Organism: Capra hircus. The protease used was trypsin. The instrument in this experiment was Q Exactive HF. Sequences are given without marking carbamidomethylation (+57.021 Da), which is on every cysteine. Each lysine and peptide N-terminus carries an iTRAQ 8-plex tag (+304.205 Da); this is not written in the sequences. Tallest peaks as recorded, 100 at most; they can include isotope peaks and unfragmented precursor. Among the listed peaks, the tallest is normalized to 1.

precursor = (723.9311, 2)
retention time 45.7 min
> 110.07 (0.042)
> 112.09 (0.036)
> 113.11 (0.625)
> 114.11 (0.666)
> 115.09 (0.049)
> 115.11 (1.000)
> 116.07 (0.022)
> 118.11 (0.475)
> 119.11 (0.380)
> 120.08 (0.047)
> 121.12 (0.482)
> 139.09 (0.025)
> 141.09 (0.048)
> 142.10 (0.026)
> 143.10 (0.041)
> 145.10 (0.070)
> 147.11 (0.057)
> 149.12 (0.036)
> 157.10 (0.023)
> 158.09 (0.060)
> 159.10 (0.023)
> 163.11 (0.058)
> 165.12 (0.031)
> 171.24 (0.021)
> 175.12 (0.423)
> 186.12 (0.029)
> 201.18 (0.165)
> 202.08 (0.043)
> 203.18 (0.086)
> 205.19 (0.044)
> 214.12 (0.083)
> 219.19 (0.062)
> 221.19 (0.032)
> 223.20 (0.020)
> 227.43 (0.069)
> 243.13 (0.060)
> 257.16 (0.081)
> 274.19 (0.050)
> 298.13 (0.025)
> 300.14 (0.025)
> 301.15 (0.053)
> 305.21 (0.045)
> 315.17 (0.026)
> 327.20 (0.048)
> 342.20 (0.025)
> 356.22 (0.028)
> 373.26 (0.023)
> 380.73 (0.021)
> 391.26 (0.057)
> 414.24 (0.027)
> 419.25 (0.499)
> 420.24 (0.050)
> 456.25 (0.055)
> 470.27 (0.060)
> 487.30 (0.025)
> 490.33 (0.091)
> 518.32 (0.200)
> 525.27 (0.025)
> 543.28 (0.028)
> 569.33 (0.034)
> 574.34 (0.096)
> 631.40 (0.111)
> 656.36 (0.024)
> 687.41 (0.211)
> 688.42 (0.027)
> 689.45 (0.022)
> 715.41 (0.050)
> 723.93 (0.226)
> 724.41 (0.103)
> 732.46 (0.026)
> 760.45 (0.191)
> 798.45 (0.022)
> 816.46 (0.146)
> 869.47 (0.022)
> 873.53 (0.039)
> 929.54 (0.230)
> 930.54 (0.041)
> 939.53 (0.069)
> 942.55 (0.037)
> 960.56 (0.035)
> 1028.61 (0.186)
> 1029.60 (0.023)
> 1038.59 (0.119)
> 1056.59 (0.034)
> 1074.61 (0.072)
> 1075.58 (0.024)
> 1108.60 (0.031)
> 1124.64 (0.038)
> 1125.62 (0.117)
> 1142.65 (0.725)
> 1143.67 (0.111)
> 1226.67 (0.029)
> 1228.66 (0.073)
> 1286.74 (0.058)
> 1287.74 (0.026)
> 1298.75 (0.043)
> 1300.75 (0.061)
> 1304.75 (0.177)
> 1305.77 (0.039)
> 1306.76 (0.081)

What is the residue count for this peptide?
10 residues long.

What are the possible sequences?
NVLELSNVVR - 99%

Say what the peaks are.
tag reporter 115.11 | tag reporter 114.11 | tag reporter 113.11 | b1 419.25 | tag reporter 121.12 | tag reporter 118.11 | y1 175.12 | tag reporter 119.11 | y8 929.54 | parent 2+ 723.93 | y6 687.41 | b2 518.32 | b4 760.45 | y9 1028.61 | y7 816.46 | b3 631.40 | y5 574.34 | a2 490.33 | int(NV) 214.12 | y2-NH3 257.16 | b7 1074.61 | y1-NH3 158.09 | int(LE) 243.13 | y4-NH3 470.27 | a1 391.26 | int(SNV) 301.15 | parent-NH3 2+ 715.41 | y2 274.19 | int(SN) 202.08 | y8 M+1 930.54 | b5 873.53 | b6-H2O 942.55 | immonium R-NH3 112.09 | b6 960.56 | b7-H2O 1056.59 | int(NV-CO) 186.12 | y3-NH3 356.22 | int(LSNV) 414.24 | y6 M+1 688.42 | int(LSN) 315.17 | a4 732.46 | y4 487.30 | int(VLE) 342.20 | y3 373.26 | y7-H2O 798.45

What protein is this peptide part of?
Receptor-type tyrosine-protein phosphatase F (PTPRF, A0A452EN77), residues 283 to 292.